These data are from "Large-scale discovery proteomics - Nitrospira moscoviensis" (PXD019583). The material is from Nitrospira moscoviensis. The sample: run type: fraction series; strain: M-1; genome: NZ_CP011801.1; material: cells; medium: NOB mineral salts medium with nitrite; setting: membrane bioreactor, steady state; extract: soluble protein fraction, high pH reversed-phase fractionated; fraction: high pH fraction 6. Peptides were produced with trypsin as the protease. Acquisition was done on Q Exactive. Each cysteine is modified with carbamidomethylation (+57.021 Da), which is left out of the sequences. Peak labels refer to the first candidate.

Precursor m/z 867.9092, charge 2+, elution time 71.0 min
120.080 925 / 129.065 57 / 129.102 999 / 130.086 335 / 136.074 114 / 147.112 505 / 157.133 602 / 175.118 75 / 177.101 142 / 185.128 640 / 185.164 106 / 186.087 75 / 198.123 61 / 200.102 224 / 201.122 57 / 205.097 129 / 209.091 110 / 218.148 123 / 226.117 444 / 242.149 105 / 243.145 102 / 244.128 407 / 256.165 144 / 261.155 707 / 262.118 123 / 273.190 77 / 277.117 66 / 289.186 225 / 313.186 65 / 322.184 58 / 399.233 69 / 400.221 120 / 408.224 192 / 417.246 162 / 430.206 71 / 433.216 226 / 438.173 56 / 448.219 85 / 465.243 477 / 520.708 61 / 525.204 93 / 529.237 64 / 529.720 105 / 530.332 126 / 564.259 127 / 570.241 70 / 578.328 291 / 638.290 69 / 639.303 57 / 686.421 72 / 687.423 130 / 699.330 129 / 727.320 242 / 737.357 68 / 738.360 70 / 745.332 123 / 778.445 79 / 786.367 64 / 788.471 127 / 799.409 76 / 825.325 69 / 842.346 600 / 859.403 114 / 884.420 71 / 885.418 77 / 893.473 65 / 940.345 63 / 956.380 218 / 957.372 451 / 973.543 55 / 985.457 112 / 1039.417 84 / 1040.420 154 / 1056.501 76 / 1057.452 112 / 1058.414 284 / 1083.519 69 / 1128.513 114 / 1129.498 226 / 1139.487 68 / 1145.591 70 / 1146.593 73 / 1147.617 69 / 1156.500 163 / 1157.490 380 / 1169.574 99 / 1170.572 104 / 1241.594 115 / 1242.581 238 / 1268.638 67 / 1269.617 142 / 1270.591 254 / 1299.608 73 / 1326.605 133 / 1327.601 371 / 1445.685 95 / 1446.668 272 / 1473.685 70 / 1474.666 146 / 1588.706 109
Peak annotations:
y1: 147.112
y2: 261.155
y3: 408.224
y4: 465.243
y5: 578.328
y7: 778.445
y8: 893.473
b3: 433.216
b4: 564.259
b5: 727.320
b6: 842.346
b7: 957.372
b8: 1058.414
b8++: 529.720
b9: 1157.490
b10: 1270.591
b11: 1327.601
b12: 1474.666
b13: 1588.706
y1-H2O: 129.102
y1-NH3: 130.086
y2-H2O: 243.145
y2-NH3: 244.128
y4-NH3: 448.219
b6-NH3: 825.325
b7-NH3: 940.345
b8-H2O: 1040.420
b8-H2O++: 520.708
b9-H2O: 1139.487
b9-H2O++: 570.241
a5: 699.330
a9: 1129.498
a10: 1242.581
a11: 1299.608
a12: 1446.668
precursor-NH3++: 859.403
internal GF-CO: 177.101
internal TV: 201.122
internal GF: 205.097
internal FN: 262.118
internal FE: 277.117
internal VLGF: 417.246
immonium F: 120.080
immonium Y: 136.074
Assignment: RFEMYN(deam)DTVLGFNK (secure, 99%)
Molecular formula: C78H115N19O24S; Monoisotopic mass: 1733.8083 Da; Share of listed intensity explained: 61%; Residues the ladder does not order: R1-E3